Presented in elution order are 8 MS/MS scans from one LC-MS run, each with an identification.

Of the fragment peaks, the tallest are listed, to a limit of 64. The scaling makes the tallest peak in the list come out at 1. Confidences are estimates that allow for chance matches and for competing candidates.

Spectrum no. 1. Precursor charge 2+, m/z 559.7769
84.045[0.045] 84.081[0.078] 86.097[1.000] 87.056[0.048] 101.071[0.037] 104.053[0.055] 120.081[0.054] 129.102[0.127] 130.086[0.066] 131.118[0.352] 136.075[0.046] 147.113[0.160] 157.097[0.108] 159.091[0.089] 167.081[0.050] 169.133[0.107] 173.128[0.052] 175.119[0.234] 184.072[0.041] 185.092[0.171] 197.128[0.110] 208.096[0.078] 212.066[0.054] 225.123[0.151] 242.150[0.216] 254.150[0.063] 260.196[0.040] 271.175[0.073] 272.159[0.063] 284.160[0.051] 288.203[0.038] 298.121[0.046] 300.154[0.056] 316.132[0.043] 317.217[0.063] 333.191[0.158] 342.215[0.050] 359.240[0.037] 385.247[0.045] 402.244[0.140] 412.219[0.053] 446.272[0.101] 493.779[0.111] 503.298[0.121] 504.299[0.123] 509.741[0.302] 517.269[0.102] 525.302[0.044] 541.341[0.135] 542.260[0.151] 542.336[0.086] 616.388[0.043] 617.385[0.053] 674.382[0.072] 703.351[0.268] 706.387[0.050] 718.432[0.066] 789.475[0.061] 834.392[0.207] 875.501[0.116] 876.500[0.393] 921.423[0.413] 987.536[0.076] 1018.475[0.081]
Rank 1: VPSMWDNLR via the M+1 peak
ID confidence: very strong
Assigned peaks:
84.045[0.045][none] 84.081[0.078][none] 86.097[1.000][immonium L/I] 87.056[0.048][immonium N] 101.071[0.037][none] 104.053[0.055][immonium M] 120.081[0.054][none] 129.102[0.127][none] 130.086[0.066][none] 131.118[0.352][none] 136.075[0.046][none] 147.113[0.160][none] 157.097[0.108][internal PS-CO] 159.091[0.089][immonium W] 167.081[0.050][internal PS-H2O] 169.133[0.107][a2] 173.128[0.052][none] 175.119[0.234][y1] 184.072[0.041][none] 185.092[0.171][internal PS] 197.128[0.110][b2] 208.096[0.078][none] 212.066[0.054][none] 225.123[0.151][none] 242.150[0.216][none] 254.150[0.063][none] 260.196[0.040][none] 271.175[0.073][y2-NH3] 272.159[0.063][none] 284.160[0.051][b3] 288.203[0.038][y2] 298.121[0.046][internal PSM-H2O] 300.154[0.056][none] 316.132[0.043][internal PSM] 317.217[0.063][none] 333.191[0.158][none] 342.215[0.050][none] 359.240[0.037][none] 385.247[0.045][none] 402.244[0.140][y3] 412.219[0.053][none] 446.272[0.101][none] 493.779[0.111][none] 503.298[0.121][none] 504.299[0.123][none] 509.741[0.302][y8^2] 517.269[0.102][y4] 525.302[0.044][none] 541.341[0.135][none] 542.260[0.151][none] 542.336[0.086][none] 616.388[0.043][none] 617.385[0.053][none] 674.382[0.072][none] 703.351[0.268][y5] 706.387[0.050][none] 718.432[0.066][none] 789.475[0.061][none] 834.392[0.207][y6] 875.501[0.116][none] 876.500[0.393][none] 921.423[0.413][y7] 987.536[0.076][none] 1018.475[0.081][y8]

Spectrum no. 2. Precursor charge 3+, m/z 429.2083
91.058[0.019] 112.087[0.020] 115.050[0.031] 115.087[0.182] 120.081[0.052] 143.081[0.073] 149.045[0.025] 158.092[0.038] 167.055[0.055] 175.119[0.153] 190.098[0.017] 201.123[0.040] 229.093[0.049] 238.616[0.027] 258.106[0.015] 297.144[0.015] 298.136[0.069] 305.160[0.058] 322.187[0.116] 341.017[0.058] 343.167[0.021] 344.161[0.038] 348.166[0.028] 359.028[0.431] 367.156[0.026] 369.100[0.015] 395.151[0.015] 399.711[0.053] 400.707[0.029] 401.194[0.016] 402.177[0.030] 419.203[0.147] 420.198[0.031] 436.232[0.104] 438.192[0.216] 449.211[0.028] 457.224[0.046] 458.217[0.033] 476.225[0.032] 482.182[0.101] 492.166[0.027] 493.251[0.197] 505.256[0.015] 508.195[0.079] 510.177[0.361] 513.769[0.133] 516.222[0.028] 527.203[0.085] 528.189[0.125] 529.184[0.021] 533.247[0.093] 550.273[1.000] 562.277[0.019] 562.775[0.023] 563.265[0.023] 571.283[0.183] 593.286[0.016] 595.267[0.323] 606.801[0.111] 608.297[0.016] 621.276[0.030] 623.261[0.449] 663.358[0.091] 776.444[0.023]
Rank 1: AADLDILGGNFR + an aluminium ion in place of three protons (+23.958 Da) (site open)
ID confidence: strong
Assigned peaks:
91.058[0.019][none] 112.087[0.020][immonium R-NH3] 115.050[0.031][internal GG] 115.087[0.182][a2] 120.081[0.052][immonium F] 143.081[0.073][b2] 149.045[0.025][none] 158.092[0.038][y1-NH3] 167.055[0.055][none] 175.119[0.153][y1] 190.098[0.017][none] 201.123[0.040][none] 229.093[0.049][internal GGN] 238.616[0.027][y4-NH3^2] 258.106[0.015][b3] 297.144[0.015][none] 298.136[0.069][none] 305.160[0.058][y2-NH3] 322.187[0.116][y2] 341.017[0.058][none] 343.167[0.021][none] 344.161[0.038][none] 348.166[0.028][none] 359.028[0.431][none] 367.156[0.026][none] 369.100[0.015][none] 395.151[0.015][none] 399.711[0.053][none] 400.707[0.029][none] 401.194[0.016][none] 402.177[0.030][none] 419.203[0.147][y3-NH3] 420.198[0.031][none] 436.232[0.104][y3] 438.192[0.216][none] 449.211[0.028][y8-H2O^2] 457.224[0.046][none] 458.217[0.033][y8^2] 476.225[0.032][y4-NH3] 482.182[0.101][a5] 492.166[0.027][b5-H2O] 493.251[0.197][y4] 505.256[0.015][none] 508.195[0.079][none] 510.177[0.361][b5] 513.769[0.133][none] 516.222[0.028][none] 527.203[0.085][none] 528.189[0.125][none] 529.184[0.021][none] 533.247[0.093][y5-NH3] 550.273[1.000][y5] 562.277[0.019][none] 562.775[0.023][none] 563.265[0.023][y10-H2O^2] 571.283[0.183][none] 593.286[0.016][none] 595.267[0.323][a6] 606.801[0.111][none] 608.297[0.016][none] 621.276[0.030][none] 623.261[0.449][b6] 663.358[0.091][y6] 776.444[0.023][y7]

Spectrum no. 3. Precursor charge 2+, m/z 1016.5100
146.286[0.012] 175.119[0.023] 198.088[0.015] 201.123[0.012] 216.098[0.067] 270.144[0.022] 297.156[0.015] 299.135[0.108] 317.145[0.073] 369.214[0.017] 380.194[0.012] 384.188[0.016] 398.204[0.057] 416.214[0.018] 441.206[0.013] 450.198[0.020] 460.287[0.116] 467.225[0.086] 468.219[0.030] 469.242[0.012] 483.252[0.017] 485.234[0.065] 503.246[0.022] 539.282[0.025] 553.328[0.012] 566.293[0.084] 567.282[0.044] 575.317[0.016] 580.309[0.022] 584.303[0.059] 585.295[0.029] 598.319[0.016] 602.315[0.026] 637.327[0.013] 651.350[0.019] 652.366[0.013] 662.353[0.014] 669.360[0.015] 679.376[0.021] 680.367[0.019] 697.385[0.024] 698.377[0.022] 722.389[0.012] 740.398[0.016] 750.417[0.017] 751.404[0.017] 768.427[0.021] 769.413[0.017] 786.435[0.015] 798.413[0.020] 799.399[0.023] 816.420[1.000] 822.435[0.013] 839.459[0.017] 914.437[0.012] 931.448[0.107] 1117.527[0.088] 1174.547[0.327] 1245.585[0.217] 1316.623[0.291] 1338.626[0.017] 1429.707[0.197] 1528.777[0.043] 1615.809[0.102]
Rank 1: TNTVSVIAAGWDPGSDSVVR via the M+1 peak
ID confidence: very strong
Assigned peaks:
146.286[0.012][none] 175.119[0.023][y1] 198.088[0.015][b2-H2O] 201.123[0.012][internal TV] 216.098[0.067][b2] 270.144[0.022][none] 297.156[0.015][none] 299.135[0.108][b3-H2O] 317.145[0.073][b3] 369.214[0.017][none] 380.194[0.012][none] 384.188[0.016][none] 398.204[0.057][b4-H2O] 416.214[0.018][b4] 441.206[0.013][none] 450.198[0.020][none] 460.287[0.116][y4] 467.225[0.086][none] 468.219[0.030][none] 469.242[0.012][none] 483.252[0.017][none] 485.234[0.065][b5-H2O] 503.246[0.022][b5] 539.282[0.025][none] 553.328[0.012][none] 566.293[0.084][none] 567.282[0.044][none] 575.317[0.016][y5] 580.309[0.022][none] 584.303[0.059][b6-H2O] 585.295[0.029][none] 598.319[0.016][none] 602.315[0.026][b6] 637.327[0.013][none] 651.350[0.019][none] 652.366[0.013][none] 662.353[0.014][y6] 669.360[0.015][none] 679.376[0.021][none] 680.367[0.019][none] 697.385[0.024][b7-H2O] 698.377[0.022][b7-NH3] 722.389[0.012][none] 740.398[0.016][none] 750.417[0.017][none] 751.404[0.017][none] 768.427[0.021][b8-H2O] 769.413[0.017][b8-NH3] 786.435[0.015][b8] 798.413[0.020][y8-H2O] 799.399[0.023][y8-NH3] 816.420[1.000][y8] 822.435[0.013][none] 839.459[0.017][b9-H2O] 914.437[0.012][none] 931.448[0.107][y9] 1117.527[0.088][y10] 1174.547[0.327][y11] 1245.585[0.217][y12] 1316.623[0.291][y13] 1338.626[0.017][none] 1429.707[0.197][y14] 1528.777[0.043][y15] 1615.809[0.102][y16]

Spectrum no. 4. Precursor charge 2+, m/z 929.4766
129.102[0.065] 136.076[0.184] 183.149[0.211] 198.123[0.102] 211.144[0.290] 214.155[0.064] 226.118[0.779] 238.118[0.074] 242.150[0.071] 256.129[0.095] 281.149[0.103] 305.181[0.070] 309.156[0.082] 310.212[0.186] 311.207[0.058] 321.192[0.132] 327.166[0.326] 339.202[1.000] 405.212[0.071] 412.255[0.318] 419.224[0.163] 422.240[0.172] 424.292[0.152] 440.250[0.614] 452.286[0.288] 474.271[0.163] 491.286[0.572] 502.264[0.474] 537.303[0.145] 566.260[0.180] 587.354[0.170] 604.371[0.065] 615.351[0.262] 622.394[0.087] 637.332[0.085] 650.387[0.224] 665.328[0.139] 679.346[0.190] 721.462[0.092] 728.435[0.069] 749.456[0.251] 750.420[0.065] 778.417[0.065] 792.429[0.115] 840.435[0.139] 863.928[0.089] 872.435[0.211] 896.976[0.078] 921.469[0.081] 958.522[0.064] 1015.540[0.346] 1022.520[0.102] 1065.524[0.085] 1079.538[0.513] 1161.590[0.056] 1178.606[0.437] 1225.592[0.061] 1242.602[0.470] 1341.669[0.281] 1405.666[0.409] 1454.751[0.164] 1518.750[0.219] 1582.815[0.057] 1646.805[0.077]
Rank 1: IPQLYYGTEILM[+15.9949]NGTK via the M+1 peak
ID confidence: very strong
Assigned peaks:
129.102[0.065][y1-H2O] 136.076[0.184][immonium Y] 183.149[0.211][a2] 198.123[0.102][internal PQ-CO] 211.144[0.290][b2] 214.155[0.064][internal QL-CO] 226.118[0.779][internal PQ] 238.118[0.074][none] 242.150[0.071][internal QL] 256.129[0.095][none] 281.149[0.103][none] 305.181[0.070][y3] 309.156[0.082][none] 310.212[0.186][none] 311.207[0.058][a3] 321.192[0.132][b3-H2O] 327.166[0.326][none] 339.202[1.000][b3] 405.212[0.071][internal QLY] 412.255[0.318][none] 419.224[0.163][y4] 422.240[0.172][none] 424.292[0.152][a4] 440.250[0.614][none] 452.286[0.288][b4] 474.271[0.163][none] 491.286[0.572][none] 502.264[0.474][y5-CH4SO] 537.303[0.145][none] 566.260[0.180][y5] 587.354[0.170][a5] 604.371[0.065][none] 615.351[0.262][b5] 622.394[0.087][none] 637.332[0.085][none] 650.387[0.224][none] 665.328[0.139][internal PQLYY] 679.346[0.190][y6] 721.462[0.092][none] 728.435[0.069][none] 749.456[0.251][none] 750.420[0.065][a6] 778.417[0.065][b6] 792.429[0.115][y7] 840.435[0.139][y15-CH4SO^2] 863.928[0.089][y15-NH3^2] 872.435[0.211][y15^2] 896.976[0.078][precursor-CH4SO^2] 921.469[0.081][y8] 958.522[0.064][y9-CH4SO] 1015.540[0.346][y10-CH4SO] 1022.520[0.102][y9] 1065.524[0.085][b9] 1079.538[0.513][y10] 1161.590[0.056][b10-NH3] 1178.606[0.437][b10] 1225.592[0.061][none] 1242.602[0.470][y11] 1341.669[0.281][y12-CH4SO] 1405.666[0.409][y12] 1454.751[0.164][y13-CH4SO] 1518.750[0.219][y13] 1582.815[0.057][y14-CH4SO] 1646.805[0.077][y14]

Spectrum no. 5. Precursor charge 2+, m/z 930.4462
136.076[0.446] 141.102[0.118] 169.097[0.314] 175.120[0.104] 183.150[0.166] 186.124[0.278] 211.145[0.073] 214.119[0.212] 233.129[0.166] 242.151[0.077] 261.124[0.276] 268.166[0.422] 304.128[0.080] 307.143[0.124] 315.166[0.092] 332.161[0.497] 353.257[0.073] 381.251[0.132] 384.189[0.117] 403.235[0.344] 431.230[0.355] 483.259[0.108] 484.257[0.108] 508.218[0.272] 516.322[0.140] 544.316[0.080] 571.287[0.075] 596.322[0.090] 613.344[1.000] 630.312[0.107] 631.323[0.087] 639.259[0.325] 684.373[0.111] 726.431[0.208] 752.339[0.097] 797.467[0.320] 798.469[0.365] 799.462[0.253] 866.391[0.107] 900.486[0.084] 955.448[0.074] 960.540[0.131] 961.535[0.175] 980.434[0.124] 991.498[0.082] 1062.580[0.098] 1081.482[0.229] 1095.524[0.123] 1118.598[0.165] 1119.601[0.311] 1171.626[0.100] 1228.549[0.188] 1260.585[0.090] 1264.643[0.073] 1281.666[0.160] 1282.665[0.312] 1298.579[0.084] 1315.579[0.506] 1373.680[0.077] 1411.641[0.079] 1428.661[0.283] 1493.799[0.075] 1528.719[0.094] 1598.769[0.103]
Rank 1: YPAVISFTNNIMSNC[+57.0215]K via the M+1 peak
ID confidence: very strong
Assigned peaks:
136.076[0.446][immonium Y] 141.102[0.118][internal PA-CO] 169.097[0.314][internal PA] 175.120[0.104][none] 183.150[0.166][none] 186.124[0.278][none] 211.145[0.073][none] 214.119[0.212][none] 233.129[0.166][a2] 242.151[0.077][none] 261.124[0.276][b2] 268.166[0.422][internal PAV] 304.128[0.080][none] 307.143[0.124][y2] 315.166[0.092][none] 332.161[0.497][b3] 353.257[0.073][none] 381.251[0.132][internal PAVI] 384.189[0.117][none] 403.235[0.344][a4] 431.230[0.355][b4] 483.259[0.108][none] 484.257[0.108][none] 508.218[0.272][y4] 516.322[0.140][a5] 544.316[0.080][b5] 571.287[0.075][none] 596.322[0.090][none] 613.344[1.000][b6-H2O] 630.312[0.107][none] 631.323[0.087][none] 639.259[0.325][y5] 684.373[0.111][none] 726.431[0.208][none] 752.339[0.097][y6] 797.467[0.320][none] 798.469[0.365][none] 799.462[0.253][none] 866.391[0.107][y7] 900.486[0.084][none] 955.448[0.074][none] 960.540[0.131][none] 961.535[0.175][none] 980.434[0.124][y8] 991.498[0.082][none] 1062.580[0.098][none] 1081.482[0.229][y9] 1095.524[0.123][none] 1118.598[0.165][none] 1119.601[0.311][none] 1171.626[0.100][none] 1228.549[0.188][y10] 1260.585[0.090][none] 1264.643[0.073][none] 1281.666[0.160][none] 1282.665[0.312][none] 1298.579[0.084][none] 1315.579[0.506][y11] 1373.680[0.077][none] 1411.641[0.079][y12-NH3] 1428.661[0.283][y12] 1493.799[0.075][none] 1528.719[0.094][none] 1598.769[0.103][y14]

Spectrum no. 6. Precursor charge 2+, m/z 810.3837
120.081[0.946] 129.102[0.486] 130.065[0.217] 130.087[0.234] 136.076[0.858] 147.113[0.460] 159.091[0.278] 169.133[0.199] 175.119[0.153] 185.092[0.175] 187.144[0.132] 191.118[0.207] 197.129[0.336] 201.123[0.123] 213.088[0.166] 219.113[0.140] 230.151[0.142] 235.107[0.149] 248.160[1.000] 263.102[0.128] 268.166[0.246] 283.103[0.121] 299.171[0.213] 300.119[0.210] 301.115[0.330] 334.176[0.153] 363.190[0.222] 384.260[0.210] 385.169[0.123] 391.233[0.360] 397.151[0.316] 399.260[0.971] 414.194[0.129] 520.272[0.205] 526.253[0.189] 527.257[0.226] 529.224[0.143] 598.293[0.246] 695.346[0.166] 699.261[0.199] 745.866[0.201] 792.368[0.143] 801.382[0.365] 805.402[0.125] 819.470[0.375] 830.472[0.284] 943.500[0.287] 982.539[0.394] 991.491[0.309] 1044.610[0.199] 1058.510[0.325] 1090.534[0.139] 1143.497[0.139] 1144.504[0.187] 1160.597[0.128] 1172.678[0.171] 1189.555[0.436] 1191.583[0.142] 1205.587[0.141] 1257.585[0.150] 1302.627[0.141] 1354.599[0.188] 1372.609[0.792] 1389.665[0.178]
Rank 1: ETSLMDGFQILDTK plus a sodium ion in place of a proton (+21.982 Da), site not determined
ID confidence: strong
Assigned peaks:
120.081[0.946][immonium F] 129.102[0.486][y1-H2O] 130.065[0.217][none] 130.087[0.234][y1-NH3] 136.076[0.858][none] 147.113[0.460][y1] 159.091[0.278][none] 169.133[0.199][none] 175.119[0.153][none] 185.092[0.175][none] 187.144[0.132][none] 191.118[0.207][none] 197.129[0.336][none] 201.123[0.123][none] 213.088[0.166][b2-H2O] 219.113[0.140][none] 230.151[0.142][y2-H2O] 235.107[0.149][none] 248.160[1.000][y2] 263.102[0.128][none] 268.166[0.246][none] 283.103[0.121][none] 299.171[0.213][none] 300.119[0.210][b3-H2O] 301.115[0.330][none] 334.176[0.153][none] 363.190[0.222][y3] 384.260[0.210][none] 385.169[0.123][none] 391.233[0.360][none] 397.151[0.316][none] 399.260[0.971][none] 414.194[0.129][none] 520.272[0.205][none] 526.253[0.189][none] 527.257[0.226][none] 529.224[0.143][none] 598.293[0.246][none] 695.346[0.166][y12^2] 699.261[0.199][b6] 745.866[0.201][y13^2] 792.368[0.143][none] 801.382[0.365][precursor-H2O^2] 805.402[0.125][none] 819.470[0.375][none] 830.472[0.284][none] 943.500[0.287][none] 982.539[0.394][none] 991.491[0.309][none] 1044.610[0.199][none] 1058.510[0.325][y9] 1090.534[0.139][none] 1143.497[0.139][none] 1144.504[0.187][b10] 1160.597[0.128][none] 1172.678[0.171][none] 1189.555[0.436][y10] 1191.583[0.142][none] 1205.587[0.141][none] 1257.585[0.150][b11] 1302.627[0.141][y11] 1354.599[0.188][b12-H2O] 1372.609[0.792][b12] 1389.665[0.178][y12]

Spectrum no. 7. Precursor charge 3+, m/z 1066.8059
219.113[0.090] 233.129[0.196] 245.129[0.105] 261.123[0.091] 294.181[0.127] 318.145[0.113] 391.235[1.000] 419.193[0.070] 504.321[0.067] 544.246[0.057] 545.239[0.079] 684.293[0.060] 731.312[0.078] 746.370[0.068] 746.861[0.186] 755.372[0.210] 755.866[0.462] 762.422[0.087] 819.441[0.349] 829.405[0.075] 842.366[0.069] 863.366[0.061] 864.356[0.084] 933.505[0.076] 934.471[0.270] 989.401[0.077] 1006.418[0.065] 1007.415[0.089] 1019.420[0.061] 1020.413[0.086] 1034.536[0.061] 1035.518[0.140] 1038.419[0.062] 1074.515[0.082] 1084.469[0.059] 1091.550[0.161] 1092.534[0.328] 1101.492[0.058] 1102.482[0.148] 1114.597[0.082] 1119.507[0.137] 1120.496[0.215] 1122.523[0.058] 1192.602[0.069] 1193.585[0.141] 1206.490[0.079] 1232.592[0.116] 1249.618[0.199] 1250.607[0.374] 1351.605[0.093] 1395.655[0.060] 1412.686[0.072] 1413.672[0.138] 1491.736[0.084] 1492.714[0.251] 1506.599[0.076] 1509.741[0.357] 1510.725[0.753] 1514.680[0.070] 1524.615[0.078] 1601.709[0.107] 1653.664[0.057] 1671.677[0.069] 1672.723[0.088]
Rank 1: FAANGTWDSSWGSSSFPYGTGTN[+0.9840]GGSNIPFK
ID confidence: strong
Assigned peaks:
219.113[0.090][b2] 233.129[0.196][internal PY-CO] 245.129[0.105][internal FP] 261.123[0.091][internal PY] 294.181[0.127][y2] 318.145[0.113][internal PYG] 391.235[1.000][y3] 419.193[0.070][internal SSFP] 504.321[0.067][y4] 544.246[0.057][b6-H2O] 545.239[0.079][b6-NH3] 684.293[0.060][none] 731.312[0.078][b7-NH3] 746.370[0.068][none] 746.861[0.186][y15-H2O^2] 755.372[0.210][none] 755.866[0.462][y15^2] 762.422[0.087][y7] 819.441[0.349][y8] 829.405[0.075][y16^2] 842.366[0.069][none] 863.366[0.061][b8] 864.356[0.084][none] 933.505[0.076][none] 934.471[0.270][y9] 989.401[0.077][none] 1006.418[0.065][none] 1007.415[0.089][none] 1019.420[0.061][b10-H2O] 1020.413[0.086][b10-NH3] 1034.536[0.061][none] 1035.518[0.140][y10] 1038.419[0.062][none] 1074.515[0.082][y11-H2O] 1084.469[0.059][none] 1091.550[0.161][none] 1092.534[0.328][y11] 1101.492[0.058][none] 1102.482[0.148][none] 1114.597[0.082][none] 1119.507[0.137][none] 1120.496[0.215][none] 1122.523[0.058][none] 1192.602[0.069][none] 1193.585[0.141][y12] 1206.490[0.079][b11-NH3] 1232.592[0.116][y13-H2O] 1249.618[0.199][none] 1250.607[0.374][y13] 1351.605[0.093][none] 1395.655[0.060][y14-H2O] 1412.686[0.072][none] 1413.672[0.138][y14] 1491.736[0.084][none] 1492.714[0.251][y15-H2O] 1506.599[0.076][none] 1509.741[0.357][none] 1510.725[0.753][y15] 1514.680[0.070][none] 1524.615[0.078][b15-NH3] 1601.709[0.107][none] 1653.664[0.057][none] 1671.677[0.069][b16-NH3] 1672.723[0.088][none]

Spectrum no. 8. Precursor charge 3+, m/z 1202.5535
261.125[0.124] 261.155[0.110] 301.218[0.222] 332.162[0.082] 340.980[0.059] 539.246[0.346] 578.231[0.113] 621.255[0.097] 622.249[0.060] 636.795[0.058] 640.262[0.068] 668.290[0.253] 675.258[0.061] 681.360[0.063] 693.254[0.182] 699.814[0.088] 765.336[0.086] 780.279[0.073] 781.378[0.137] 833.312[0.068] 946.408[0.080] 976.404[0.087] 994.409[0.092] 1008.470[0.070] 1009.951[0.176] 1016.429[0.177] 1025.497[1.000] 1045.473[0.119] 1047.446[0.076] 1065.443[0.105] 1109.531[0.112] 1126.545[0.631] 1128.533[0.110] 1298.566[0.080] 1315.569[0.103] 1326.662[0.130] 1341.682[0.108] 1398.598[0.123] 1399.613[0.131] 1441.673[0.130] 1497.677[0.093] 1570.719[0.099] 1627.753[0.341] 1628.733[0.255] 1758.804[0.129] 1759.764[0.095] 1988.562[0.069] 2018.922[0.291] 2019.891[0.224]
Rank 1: TFFDEYNVDALTVAPYMGEDSITPFLEYDNK via the M+1 peak
ID confidence: very strong
Assigned peaks:
261.125[0.124][y4-H2O^2] 261.155[0.110][y2] 301.218[0.222][none] 332.162[0.082][internal APY] 340.980[0.059][none] 539.246[0.346][y4] 578.231[0.113][internal PYMGE] 621.255[0.097][none] 622.249[0.060][b5-H2O] 636.795[0.058][none] 640.262[0.068][b5] 668.290[0.253][y5] 675.258[0.061][none] 681.360[0.063][none] 693.254[0.182][internal PYMGED] 699.814[0.088][none] 765.336[0.086][none] 780.279[0.073][none] 781.378[0.137][y6] 833.312[0.068][none] 946.408[0.080][none] 976.404[0.087][none] 994.409[0.092][none] 1008.470[0.070][y8-NH3] 1009.951[0.176][y17^2] 1016.429[0.177][b8] 1025.497[1.000][y8] 1045.473[0.119][y18^2] 1047.446[0.076][none] 1065.443[0.105][none] 1109.531[0.112][y9-NH3] 1126.545[0.631][y9] 1128.533[0.110][none] 1298.566[0.080][b11-NH3] 1315.569[0.103][b11] 1326.662[0.130][y11] 1341.682[0.108][none] 1398.598[0.123][b12-H2O] 1399.613[0.131][b12-NH3] 1441.673[0.130][y12] 1497.677[0.093][b13-H2O] 1570.719[0.099][y13] 1627.753[0.341][y14] 1628.733[0.255][none] 1758.804[0.129][y15] 1759.764[0.095][none] 1988.562[0.069][none] 2018.922[0.291][y17] 2019.891[0.224][none]

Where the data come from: The material is from Segatella baroniae B14. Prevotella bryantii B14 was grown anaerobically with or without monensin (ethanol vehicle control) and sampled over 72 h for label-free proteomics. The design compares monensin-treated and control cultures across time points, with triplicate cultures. The sample: strain: B14; material: cells; medium: M2-B. Peptides were generated by digestion with trypsin. How were the spectra acquired? On Q Exactive HF, using HCD.